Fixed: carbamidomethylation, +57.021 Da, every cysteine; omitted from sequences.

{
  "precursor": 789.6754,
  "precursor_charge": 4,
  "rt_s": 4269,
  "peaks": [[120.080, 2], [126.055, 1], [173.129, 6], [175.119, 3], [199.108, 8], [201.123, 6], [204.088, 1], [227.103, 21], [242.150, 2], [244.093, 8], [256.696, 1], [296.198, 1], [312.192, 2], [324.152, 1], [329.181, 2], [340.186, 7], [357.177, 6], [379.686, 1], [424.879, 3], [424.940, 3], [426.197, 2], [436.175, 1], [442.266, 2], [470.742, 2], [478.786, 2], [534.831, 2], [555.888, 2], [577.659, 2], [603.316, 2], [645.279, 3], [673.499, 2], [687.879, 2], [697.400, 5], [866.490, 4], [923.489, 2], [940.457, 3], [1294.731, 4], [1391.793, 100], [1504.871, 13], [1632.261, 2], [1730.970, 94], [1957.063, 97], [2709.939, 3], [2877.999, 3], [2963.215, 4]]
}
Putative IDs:
1. NELSNSILSLQPEPEIPPELPPPRPHVR - probable, 90%
Mods: none | Molecular formula: C141H227N39O43 | Calculated monoisotopic mass: 3154.6775 Da | Bond coverage: 10 of 27 | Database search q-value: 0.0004 | Precursor neutral mass: 3154.672 Da
Marked peaks: 173.13 [int. LS-CO], 175.12 [y1], 199.11 [int. PE-CO], 201.12 [int. LS], 227.10 [int. PE], 242.15 [int. LQ], 244.09 [b2], 324.15 [int. PEP], 329.18 [a3], 340.19 [int. PEI], 357.18 [b3], 426.20 [b4-H2O], 442.27 [int. LSLQ], 534.83 [y9++], 577.66 [y15+++], 645.28 [b6], 687.88 [y12-NH3++], 1294.73 [y11], 1391.79 [y12], 1504.87 [y13], 1730.97 [y15], 1957.06 [y17]

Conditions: Species in the dataset: Homo sapiens and Mus musculus. Proteins were digested with trypsin. The experiment used Q Exactive as its mass spectrometer.